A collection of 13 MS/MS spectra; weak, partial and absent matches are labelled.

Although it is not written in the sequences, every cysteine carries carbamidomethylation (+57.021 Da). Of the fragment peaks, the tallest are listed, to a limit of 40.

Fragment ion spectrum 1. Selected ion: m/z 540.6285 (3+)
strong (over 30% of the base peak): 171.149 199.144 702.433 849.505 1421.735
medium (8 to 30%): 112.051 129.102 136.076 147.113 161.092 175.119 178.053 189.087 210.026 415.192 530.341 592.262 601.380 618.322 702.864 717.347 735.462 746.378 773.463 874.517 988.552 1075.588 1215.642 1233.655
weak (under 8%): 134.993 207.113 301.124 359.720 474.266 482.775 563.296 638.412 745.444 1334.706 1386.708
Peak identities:
147.113 → y1
530.341 → y5
601.380 → y6
702.433 → y7
773.463 → y8
874.517 → y9
988.552 → y10
1075.588 → y11
1233.655 → y13
1334.706 → y14
1421.735 → y15
199.144 → b2
129.102 → y1-H2O
1215.642 → y13-H2O
702.864 → y15-NH3(2+)
171.149 → a2
161.092 → int(ST-CO)
189.087 → int(ST)
Proposed peptides:
- VVSTGTSNTATAGAVRK (99%)
Modifications: none; Chemical formula: C66H118N22O25; Bond coverage: 11 of 16; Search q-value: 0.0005; Protein: Mitochondrial genome maintenance protein MGM101 (MGM101, P32787); Termini: one end was not made by the enzyme; Order taken from the database: G5-T6, G13-R16

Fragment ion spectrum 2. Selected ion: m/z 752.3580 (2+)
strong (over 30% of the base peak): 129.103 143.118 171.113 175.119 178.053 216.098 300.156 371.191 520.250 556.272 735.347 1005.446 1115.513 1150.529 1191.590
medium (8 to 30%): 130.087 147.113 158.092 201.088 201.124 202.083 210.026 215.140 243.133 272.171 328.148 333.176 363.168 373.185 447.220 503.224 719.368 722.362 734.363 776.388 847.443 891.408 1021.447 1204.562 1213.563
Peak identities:
175.119 → y1
158.092 → y1-NH3
373.185 → y3-NH3
1115.513 → y9-NH3
Proposed peptides:
- FSHSRPSWESQR (60%)

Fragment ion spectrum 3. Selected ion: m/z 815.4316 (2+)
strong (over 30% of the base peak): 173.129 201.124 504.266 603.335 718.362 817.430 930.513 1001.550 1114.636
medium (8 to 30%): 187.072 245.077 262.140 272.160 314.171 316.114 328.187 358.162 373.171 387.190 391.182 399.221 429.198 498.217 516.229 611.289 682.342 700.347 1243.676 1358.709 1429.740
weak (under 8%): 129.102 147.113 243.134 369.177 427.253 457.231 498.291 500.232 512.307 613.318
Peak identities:
147.113 → y1
930.513 → y8
1114.636 → y10
1243.676 → y11
243.134 → b2
387.190 → b4
516.229 → b5
700.347 → b7
129.102 → y1-H2O
369.177 → b4-H2O
498.217 → b5-H2O
682.342 → b7-H2O
272.160 → a3
314.171 → int(EAI)
Proposed peptides:
- LEGSEAIPIVNNVM[Oxidation]K (75%)

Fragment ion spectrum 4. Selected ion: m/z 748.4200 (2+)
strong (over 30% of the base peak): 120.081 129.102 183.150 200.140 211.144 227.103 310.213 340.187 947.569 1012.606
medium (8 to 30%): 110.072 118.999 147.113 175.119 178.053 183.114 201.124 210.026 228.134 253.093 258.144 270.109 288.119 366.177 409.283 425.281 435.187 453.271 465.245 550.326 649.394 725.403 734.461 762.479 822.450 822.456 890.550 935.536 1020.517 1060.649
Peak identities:
175.119 → y1
734.461 → y6
890.550 → y8
947.569 → y9
1060.649 → y10
288.119 → b3
435.187 → b4
270.109 → b3-H2O
228.134 → int(IGG)
120.081 → imm F
Proposed peptides:
- ASEFIGGVFVTLVR with an M+1 precursor (90%)
Modifications: none; Chemical formula: C70H111N17O19; Bond coverage: 6 of 13; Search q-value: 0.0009; Protein: MYG1 protein YER156C (YER156C, P40093); Order taken from the database: A1-E3, G7-V8, F9-V13

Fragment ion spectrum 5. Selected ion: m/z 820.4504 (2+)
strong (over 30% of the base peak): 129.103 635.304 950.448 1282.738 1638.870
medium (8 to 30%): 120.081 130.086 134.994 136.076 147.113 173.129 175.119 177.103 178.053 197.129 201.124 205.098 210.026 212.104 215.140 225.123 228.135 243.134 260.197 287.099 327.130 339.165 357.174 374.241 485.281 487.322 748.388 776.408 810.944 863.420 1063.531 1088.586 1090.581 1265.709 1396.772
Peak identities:
147.113 → y1
260.197 → y2
374.241 → y3
487.322 → y4
1282.738 → y11
1396.772 → y12
243.134 → b2
357.174 → b3
129.103 → y1-H2O
130.086 → y1-NH3
1265.709 → y11-NH3
225.123 → b2-H2O
339.165 → b3-H2O
215.140 → a2
327.130 → int(PND)
Proposed peptides:
- ELNPNDIDKLINLK with an M+1 precursor (70%)
- ELN[Deamidated]PNDIDKLINLK (10%)
Either deamidation, or the instrument picked a heavier isotope.

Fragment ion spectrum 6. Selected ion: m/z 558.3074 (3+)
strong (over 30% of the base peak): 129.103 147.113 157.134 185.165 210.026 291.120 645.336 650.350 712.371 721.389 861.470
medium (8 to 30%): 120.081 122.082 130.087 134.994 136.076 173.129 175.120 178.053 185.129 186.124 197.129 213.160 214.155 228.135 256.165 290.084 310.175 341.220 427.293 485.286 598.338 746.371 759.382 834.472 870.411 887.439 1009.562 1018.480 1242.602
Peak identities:
147.113 → y1
861.470 → y8
598.338 → b5
712.371 → b6
129.103 → y1-H2O
130.087 → y1-NH3
Proposed peptides:
- RVDLNNVGEIAKDTK with an M+1 precursor (80%)
- NLRPRFNSVSQINK (5%)
Another sequence also explains some of the peaks.

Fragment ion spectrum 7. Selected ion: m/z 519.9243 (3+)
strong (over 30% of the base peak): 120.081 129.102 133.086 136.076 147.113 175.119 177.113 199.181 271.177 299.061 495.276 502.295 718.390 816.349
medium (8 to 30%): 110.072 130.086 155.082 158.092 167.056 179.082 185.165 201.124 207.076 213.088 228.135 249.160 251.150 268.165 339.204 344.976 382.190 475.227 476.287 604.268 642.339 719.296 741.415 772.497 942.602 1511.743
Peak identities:
175.119 → y1
475.227 → y4
604.268 → y5
719.296 → y6
816.349 → y7
382.190 → b3
495.276 → b4
642.339 → b5
741.415 → b6
158.092 → y1-NH3
110.072 → imm H
120.081 → imm F
Proposed peptides:
- MIHLFVPDENGER with an M+1 precursor (99%)
Modifications: none; Chemical formula: C68H105N19O21S; Bond coverage: 8 of 12; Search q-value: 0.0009; Protein: Uncharacterized protein YMR196W (YMR196W, Q04336); Order taken from the database: M1-H3, N10-E12

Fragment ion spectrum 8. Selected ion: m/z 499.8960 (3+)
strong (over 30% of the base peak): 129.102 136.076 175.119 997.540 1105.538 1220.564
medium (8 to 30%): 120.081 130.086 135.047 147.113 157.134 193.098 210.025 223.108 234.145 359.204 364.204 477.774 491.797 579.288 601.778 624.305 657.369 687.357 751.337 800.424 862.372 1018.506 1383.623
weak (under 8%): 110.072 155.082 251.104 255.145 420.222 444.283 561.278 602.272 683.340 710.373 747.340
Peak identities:
175.119 → y1
359.204 → y3
751.337 → y7
1018.506 → y9
1105.538 → y10
1220.564 → y11
1383.623 → y12
747.340 → b7
255.145 → y2-NH3
601.778 → y11-H2O(2+)
602.272 → y11-NH3(2+)
136.076 → imm Y
Proposed peptides:
- GGYDSPR[Methyl]GGYDSPR (85%)
Modifications: methylation on R7; Chemical formula: C63H92N20O23; Bond coverage: 7 of 13; Protein: Serine/arginine (SR)-type shuttling mRNA binding protein NPL3 (NPL3, Q01560); Order taken from the database: P6-R7, G8-D11, S12-P13

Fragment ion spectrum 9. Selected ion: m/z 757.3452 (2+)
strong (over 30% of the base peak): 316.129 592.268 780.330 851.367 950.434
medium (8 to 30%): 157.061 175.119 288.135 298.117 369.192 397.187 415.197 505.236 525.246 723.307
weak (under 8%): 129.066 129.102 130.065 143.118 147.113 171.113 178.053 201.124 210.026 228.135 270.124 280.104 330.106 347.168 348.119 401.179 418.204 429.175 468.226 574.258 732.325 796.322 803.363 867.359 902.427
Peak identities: none made
Proposed peptides: none found

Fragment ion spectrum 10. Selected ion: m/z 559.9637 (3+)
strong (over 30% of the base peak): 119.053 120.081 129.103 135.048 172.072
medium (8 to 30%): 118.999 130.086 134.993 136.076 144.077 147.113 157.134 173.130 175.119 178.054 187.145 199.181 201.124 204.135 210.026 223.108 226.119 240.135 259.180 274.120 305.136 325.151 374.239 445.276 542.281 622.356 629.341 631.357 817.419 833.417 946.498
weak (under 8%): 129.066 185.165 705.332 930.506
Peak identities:
147.113 → y1
622.356 → y6
542.281 → b4
705.332 → b5
129.103 → y1-H2O
130.086 → y1-NH3
201.124 → y4-NH3(2+)
240.135 → b2-H2O
120.081 → imm F
136.076 → imm Y
Proposed peptides:
- [Carbamyl]-TIHFYHTLGFATVK (35%)

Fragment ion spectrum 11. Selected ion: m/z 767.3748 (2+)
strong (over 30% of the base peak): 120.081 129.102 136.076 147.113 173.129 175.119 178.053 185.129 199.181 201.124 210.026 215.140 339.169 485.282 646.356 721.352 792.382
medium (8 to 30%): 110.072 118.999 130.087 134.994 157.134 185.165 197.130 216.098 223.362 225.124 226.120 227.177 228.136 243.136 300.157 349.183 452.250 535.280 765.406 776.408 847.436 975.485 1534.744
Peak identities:
147.113 → y1
765.406 → y6
243.136 → b2
129.102 → y1-H2O
130.087 → y1-NH3
646.356 → y5-H2O
225.124 → b2-H2O
215.140 → a2
Proposed peptides:
- EIDPDAQTIW[Dioxidation]SVK (35%)

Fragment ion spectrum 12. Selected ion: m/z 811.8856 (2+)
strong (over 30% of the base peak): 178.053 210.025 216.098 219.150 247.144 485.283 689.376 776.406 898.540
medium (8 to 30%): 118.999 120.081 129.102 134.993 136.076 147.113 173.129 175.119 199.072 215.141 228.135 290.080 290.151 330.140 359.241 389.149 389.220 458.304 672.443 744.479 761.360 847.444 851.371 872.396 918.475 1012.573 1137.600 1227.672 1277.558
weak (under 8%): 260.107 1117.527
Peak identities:
761.360 → y8
1117.527 → y11
1277.558 → y12
247.144 → b2
872.396 → y9-NH3
219.150 → a2
389.149 → int(VCE)
120.081 → imm F
136.076 → imm Y
Proposed peptides:
- VFVCEVQGGHSGYIA (85%)
Modifications: only the fixed ones; Chemical formula: C72H107N19O22S; Bond coverage: 4 of 14; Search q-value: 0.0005; Protein: ATP-dependent 6-phosphofructokinase subunit alpha (PFK1, P16861); Termini: one end was not made by the enzyme; Order taken from the database: V1-F2, E5-Q7, G8-A15

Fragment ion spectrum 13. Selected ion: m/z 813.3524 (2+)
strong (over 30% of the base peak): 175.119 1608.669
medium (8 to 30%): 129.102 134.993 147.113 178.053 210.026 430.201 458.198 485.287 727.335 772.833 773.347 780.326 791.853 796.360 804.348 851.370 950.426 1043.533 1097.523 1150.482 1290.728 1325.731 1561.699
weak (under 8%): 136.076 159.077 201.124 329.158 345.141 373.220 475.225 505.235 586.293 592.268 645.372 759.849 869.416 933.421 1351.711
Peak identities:
175.119 → y1
592.268 → b5
329.158 → y3-H2O
804.348 → prec-H2O(2+)
136.076 → imm Y
Proposed peptides:
- [Carbamyl]-TANVYGDNCAGLGDR (30%)

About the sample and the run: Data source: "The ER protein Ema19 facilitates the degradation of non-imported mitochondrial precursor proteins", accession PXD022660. Organisms in this study: Chlamydomonas reinhardtii and Saccharomyces cerevisiae. The study asks how the ER membrane protein Ema19 affects the fate of mitochondrial precursor proteins that fail to be imported in yeast. Proteolysis: trypsin. Spectra were acquired on Q Exactive HF. These are deconvoluted peaks, so an ion of higher charge, the precursor included, can appear at its 1+ m/z.